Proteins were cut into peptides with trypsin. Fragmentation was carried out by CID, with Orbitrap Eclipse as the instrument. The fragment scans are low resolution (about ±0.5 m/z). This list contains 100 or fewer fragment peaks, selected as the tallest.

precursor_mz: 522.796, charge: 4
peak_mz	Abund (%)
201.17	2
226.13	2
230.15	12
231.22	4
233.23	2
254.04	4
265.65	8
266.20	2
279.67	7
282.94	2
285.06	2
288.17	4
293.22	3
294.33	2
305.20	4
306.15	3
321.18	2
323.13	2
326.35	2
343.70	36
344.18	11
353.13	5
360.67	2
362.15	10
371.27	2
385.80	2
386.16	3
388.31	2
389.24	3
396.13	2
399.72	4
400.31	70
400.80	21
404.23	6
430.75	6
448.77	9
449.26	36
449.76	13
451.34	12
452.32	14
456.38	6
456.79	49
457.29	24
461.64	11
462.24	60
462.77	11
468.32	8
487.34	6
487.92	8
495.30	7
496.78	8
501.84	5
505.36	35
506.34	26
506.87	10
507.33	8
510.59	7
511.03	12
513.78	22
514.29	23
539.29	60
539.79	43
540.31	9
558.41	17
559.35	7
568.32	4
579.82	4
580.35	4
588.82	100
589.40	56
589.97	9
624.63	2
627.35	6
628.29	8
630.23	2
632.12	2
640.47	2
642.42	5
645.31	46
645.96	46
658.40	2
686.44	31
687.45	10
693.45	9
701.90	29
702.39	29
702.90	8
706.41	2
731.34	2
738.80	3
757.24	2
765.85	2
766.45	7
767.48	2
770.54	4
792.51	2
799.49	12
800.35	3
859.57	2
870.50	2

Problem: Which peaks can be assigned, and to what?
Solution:
  539.29 y10++
  588.82 y11++ +V
  645.31 y12++ +L
  701.90 y13++ +L
  362.15 b1+ +[TMTpro]-G
  558.41 b3+ +PV
  686.44 b4+ +Q
  799.49 b5+ +L
  511.03 y9++ or y14+++
  559.35 b3+ isotope
  687.45 b4+ isotope
  800.35 b5+ isotope

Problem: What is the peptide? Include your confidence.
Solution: [TMTpro]-GPVQLLVGDNAHHSLAR (99%)

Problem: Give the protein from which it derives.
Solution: Siderophore biosynthesis L-2,4-diaminobutyrate decarboxylase (KY5_1977c, A0A291Q678), residues 177 to 193.

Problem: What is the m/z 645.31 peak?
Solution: mz=645.31; ion=y12++; description=the last 12 residues (LVGDNAHHSLAR), charge 2+

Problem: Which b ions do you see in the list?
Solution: b1, b3, b4 and b5.

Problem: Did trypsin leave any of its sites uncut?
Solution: Zero.